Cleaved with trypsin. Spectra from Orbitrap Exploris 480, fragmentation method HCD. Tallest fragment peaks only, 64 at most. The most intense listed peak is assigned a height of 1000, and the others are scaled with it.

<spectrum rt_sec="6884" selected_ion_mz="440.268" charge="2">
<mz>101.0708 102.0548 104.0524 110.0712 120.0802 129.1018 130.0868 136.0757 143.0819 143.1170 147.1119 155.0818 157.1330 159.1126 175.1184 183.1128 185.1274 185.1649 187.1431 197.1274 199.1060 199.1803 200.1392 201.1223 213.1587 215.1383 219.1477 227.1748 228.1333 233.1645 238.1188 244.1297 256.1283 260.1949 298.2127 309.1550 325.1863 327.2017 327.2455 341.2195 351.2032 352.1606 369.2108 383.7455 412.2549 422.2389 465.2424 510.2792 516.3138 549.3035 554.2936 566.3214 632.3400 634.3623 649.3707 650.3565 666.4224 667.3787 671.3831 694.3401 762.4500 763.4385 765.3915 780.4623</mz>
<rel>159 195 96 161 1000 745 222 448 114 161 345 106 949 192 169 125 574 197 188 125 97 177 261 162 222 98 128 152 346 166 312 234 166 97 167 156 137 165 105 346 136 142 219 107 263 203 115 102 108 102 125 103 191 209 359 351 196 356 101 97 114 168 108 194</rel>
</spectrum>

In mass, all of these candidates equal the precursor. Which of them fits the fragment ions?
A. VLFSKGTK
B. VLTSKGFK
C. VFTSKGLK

Answer: B
For the b and y ions, the match counts are 4 for A, 6 for B and 3 for C.

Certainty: high, 98%
Annotated peaks:
F immonium	120.0802
y_1-H2O	129.1018
y_1-NH3	130.0868
y_1	147.1119
a_2	185.1649
b_2	213.1587
y_6-H2O²⁺	325.1863
y_3	351.2032
y_5-NH3	549.3035
y_5	566.3214
y_6-H2O	649.3707
y_6-NH3	650.3565
y_6	667.3787
y_7-H2O	762.4500
y_7-NH3	763.4385
y_7	780.4623